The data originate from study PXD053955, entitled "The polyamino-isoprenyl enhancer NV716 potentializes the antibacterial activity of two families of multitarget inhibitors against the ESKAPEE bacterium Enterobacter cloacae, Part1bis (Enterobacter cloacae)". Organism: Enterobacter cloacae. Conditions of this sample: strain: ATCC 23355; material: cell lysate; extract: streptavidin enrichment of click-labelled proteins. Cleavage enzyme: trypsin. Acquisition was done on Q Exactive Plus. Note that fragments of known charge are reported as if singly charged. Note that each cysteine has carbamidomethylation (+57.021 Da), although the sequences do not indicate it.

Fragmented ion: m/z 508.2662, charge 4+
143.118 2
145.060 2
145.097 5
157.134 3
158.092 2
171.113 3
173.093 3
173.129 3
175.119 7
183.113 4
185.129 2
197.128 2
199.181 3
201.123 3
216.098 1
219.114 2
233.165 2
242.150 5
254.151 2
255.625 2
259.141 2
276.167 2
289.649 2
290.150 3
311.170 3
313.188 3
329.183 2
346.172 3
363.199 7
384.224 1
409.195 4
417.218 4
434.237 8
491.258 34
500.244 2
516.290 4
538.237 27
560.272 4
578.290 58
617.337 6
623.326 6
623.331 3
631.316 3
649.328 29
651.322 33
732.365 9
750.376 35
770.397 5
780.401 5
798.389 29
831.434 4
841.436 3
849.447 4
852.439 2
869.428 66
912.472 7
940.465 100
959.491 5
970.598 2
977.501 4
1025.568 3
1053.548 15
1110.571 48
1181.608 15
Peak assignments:
- y1, 175.119
- y2, 276.167
- y3, 363.199
- y4, 434.237
- y5, 491.258
- y6, 578.290
- y6²⁺, 289.649
- y7, 649.328
- y8, 750.376
- y9, 849.447
- y11, 977.501
- b3, 409.195
- b4, 538.237
- b5, 651.322
- b6, 798.389
- b7, 869.428
- b8, 940.465
- b9, 1053.548
- b10, 1110.571
- b11, 1181.608
- b15²⁺, 770.397
- y1-NH3, 158.092
- y2-NH3, 259.141
- y3-NH3, 346.172
- y7-H2O, 631.316
- y8-H2O, 732.365
- y9-H2O, 831.434
- y11-H2O, 959.491
- a5, 623.326
- a7, 841.436
- a8, 912.472
- IG-CO internal, 143.118
- SG internal, 145.060
- TA-CO internal, 145.097
- AI-CO internal, 157.134
- IG internal, 171.113
- TA internal, 173.093
- VT-CO internal, 173.129
- VT-H2O internal, 183.113
- AI internal, 185.129
- VT internal, 201.123
- ASG internal, 216.098
- FA internal, 219.114
- AIG internal, 242.150
- FAA internal, 290.150
- AAIG internal, 313.188
- GAVT internal, 329.183
Match: RHDEIFAAIGAVTASGASTR
Conf.: very strong
Chemical formula: C86H140N28O29
Error: +0.8 ppm
Share of listed intensity explained: 93%
Stretches of unproven order: R1-D3